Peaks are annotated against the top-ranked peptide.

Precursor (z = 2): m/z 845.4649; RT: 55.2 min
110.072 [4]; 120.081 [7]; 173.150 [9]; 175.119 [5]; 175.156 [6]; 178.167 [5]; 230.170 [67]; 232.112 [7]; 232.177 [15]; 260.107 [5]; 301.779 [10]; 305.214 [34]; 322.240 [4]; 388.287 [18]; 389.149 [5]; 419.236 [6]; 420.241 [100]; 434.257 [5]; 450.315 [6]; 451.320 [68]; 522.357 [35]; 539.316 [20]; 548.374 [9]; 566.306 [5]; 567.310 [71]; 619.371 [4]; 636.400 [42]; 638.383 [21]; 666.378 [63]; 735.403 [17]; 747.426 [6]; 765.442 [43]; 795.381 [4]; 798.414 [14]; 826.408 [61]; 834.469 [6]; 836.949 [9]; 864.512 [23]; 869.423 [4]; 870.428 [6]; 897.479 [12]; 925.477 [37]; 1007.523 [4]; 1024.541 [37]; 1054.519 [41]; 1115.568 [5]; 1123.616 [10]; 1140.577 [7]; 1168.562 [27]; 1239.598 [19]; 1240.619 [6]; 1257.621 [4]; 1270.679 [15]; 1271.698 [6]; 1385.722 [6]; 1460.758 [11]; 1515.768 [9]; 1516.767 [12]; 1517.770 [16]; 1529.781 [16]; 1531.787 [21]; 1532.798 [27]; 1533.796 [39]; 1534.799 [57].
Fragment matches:
y1 451.320
y2 522.357
y3 636.400
y4 765.442
y5 864.512
y6 1024.541
y7 1123.616
y8 1270.679
b1 420.241
b2 567.310
b3 666.378
b4 826.408
b5 925.477
b6 1054.519
b7 1168.562
b8 1239.598
y3-NH3 619.371
y4-H2O 747.426
y6-NH3 1007.523
a2 539.316
a3 638.383
a4 798.414
a5 897.479
precursor-NH3++ 836.949
internal VC(+57.02)-CO 232.112
internal VC(+57.02) 260.107
internal C(+57.02)VE 389.149
imm F 120.081
cleaved tag 305.214
Candidates, best first:
* (+304.21)-DFVC(+57.02)VENAK(+304.21) (99%)
Modified residues: a TMTpro tag on the N-terminus, carbamidomethylation on C4 and a TMTpro tag on K9
Formula: C62[13C]14H122N14[15N]4O22S
Precursor mass error: +5.9 ppm
Bond coverage: 8 of 8
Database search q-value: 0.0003
Stretches of unproven order: none

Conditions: This sample is of Arabidopsis thaliana origin. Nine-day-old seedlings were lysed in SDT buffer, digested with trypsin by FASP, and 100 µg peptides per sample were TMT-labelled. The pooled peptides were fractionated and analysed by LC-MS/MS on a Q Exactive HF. Experimental condition: material: seedlings; medium: MS solid medium. Digest: trypsin. The instrument in this experiment was Q Exactive HF; ions were fragmented by HCD.